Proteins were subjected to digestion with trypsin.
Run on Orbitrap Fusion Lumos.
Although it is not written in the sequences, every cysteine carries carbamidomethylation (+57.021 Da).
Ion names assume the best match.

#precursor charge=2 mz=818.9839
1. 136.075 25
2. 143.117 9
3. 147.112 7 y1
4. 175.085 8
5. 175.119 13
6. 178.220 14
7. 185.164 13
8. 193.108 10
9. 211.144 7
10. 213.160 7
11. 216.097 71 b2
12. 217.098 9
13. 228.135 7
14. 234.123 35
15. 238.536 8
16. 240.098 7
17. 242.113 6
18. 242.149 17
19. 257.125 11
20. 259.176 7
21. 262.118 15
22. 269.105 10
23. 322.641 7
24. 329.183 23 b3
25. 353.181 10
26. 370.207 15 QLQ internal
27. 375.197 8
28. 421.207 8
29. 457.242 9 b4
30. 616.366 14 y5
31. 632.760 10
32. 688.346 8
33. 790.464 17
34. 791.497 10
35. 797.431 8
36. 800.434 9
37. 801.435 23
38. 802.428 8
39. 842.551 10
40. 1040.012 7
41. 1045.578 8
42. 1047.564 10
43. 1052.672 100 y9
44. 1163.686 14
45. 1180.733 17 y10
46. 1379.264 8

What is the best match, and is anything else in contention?
* SQLQQPLLINLEIK (firm)

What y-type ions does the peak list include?
y1, y5, y9 and y10.

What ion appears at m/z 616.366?
At m/z 616.366: y5, corresponding to the last 5 residues (NLEIK), charge 1+.

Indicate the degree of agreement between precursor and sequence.
Theory gives m/z 818.9853; the error is then -1.7 ppm.